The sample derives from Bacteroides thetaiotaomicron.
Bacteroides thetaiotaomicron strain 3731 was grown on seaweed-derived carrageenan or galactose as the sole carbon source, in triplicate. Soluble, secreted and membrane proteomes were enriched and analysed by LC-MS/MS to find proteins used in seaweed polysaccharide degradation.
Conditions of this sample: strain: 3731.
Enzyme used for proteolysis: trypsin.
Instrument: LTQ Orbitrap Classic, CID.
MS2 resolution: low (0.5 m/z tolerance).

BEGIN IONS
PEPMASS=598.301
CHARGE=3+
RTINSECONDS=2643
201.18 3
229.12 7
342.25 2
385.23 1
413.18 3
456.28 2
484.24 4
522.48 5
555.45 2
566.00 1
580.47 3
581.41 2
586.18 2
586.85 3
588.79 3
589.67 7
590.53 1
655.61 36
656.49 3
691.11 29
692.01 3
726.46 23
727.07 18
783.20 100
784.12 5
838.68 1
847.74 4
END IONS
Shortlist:
* VELAAPGM[Oxidation]TKEDFNVR 90%
Molecular formula: C77H125N21O26S; Explained intensity: 79%; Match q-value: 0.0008; Observed mass: 1791.881 Da; Order taken from the database: P6-R16
Labelled peaks:
a2	201.18
b2	229.12
b3	342.25
b4	413.18
b5	484.24
y14^3	522.48
y11^2	655.61
y12^2	691.11
y13^2	726.46
y14^2	783.20
y15^2	847.74